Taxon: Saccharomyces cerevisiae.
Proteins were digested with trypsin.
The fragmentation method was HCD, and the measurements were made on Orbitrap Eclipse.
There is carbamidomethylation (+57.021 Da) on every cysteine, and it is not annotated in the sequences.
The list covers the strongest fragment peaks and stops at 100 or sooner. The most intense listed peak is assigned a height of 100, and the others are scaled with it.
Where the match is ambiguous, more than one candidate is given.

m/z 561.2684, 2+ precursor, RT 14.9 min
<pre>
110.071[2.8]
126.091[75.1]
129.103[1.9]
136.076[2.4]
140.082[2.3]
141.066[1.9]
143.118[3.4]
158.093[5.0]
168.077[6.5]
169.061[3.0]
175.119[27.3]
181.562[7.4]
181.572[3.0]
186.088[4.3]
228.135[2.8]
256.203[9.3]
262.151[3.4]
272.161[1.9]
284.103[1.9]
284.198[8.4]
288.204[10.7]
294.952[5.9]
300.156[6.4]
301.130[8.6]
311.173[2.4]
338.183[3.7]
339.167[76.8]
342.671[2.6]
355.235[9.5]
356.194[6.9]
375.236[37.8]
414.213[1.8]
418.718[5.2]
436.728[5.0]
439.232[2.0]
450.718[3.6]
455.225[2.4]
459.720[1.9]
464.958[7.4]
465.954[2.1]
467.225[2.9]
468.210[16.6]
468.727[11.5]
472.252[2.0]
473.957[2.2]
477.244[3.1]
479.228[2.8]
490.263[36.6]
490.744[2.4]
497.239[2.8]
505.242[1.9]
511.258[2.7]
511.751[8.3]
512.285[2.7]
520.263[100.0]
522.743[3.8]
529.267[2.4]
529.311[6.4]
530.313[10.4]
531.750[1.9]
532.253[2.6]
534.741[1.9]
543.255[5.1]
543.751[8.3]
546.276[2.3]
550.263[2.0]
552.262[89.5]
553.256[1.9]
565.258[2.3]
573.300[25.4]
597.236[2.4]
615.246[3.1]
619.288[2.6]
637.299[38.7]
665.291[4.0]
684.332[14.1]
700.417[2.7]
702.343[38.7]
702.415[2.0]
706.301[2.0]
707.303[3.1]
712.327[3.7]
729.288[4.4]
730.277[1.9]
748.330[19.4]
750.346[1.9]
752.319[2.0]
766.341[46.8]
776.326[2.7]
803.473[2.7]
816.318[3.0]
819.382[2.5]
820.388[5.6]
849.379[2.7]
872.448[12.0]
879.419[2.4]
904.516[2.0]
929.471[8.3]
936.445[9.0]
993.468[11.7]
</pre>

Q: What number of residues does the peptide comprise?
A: Residues: 9.

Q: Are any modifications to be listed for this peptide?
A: Yes: acetylation on K3 and oxidation on M5.

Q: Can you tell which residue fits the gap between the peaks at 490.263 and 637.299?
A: A gap of 147.036 fits methionine (M) with oxidation, residue mass 147.035.

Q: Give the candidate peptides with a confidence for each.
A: QGK(ac)EM(ox)DSLR (prob. 99%)

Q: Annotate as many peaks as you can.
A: 126.091 -> immonium K(ac)-NH3, 143.118 -> immonium K(ac), 158.093 -> a2, 168.077 -> b2-H2O, 169.061 -> b2-NH3, 175.119 -> y1, 186.088 -> b2, 228.135 -> internal GK(ac), 272.161 -> internal K(ac)E-CO, 288.204 -> y2, 300.156 -> internal K(ac)E, 338.183 -> b3-H2O, 339.167 -> b3-NH3, 356.194 -> b3, 375.236 -> y3, 436.728 -> y7-CH4SO^2, 459.720 -> y7-H2O^2, 467.225 -> b4-H2O, 468.210 -> b4-NH3, 468.727 -> y7^2, 472.252 -> y4-H2O, 490.263 -> y4, 497.239 -> y8^2, 529.267 -> precursor-CH4SO^2, 552.262 -> precursor-H2O^2, 573.300 -> y5-CH4SO, 615.246 -> b5-NH3, 619.288 -> y5-H2O, 637.299 -> y5, 702.343 -> y6-CH4SO, 729.288 -> b6-H2O, 730.277 -> b6-NH3, 748.330 -> y6-H2O, 766.341 -> y6, 816.318 -> b7-H2O, 872.448 -> y7-CH4SO, 929.471 -> y8-CH4SO, 936.445 -> y7, 993.468 -> y8

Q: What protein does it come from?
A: Ubiquitin-like protein SMT3 (SMT3, Q12306), residues 56 to 64.

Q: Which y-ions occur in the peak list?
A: y1, y2, y3, y4, y5, y6, y7 and y8.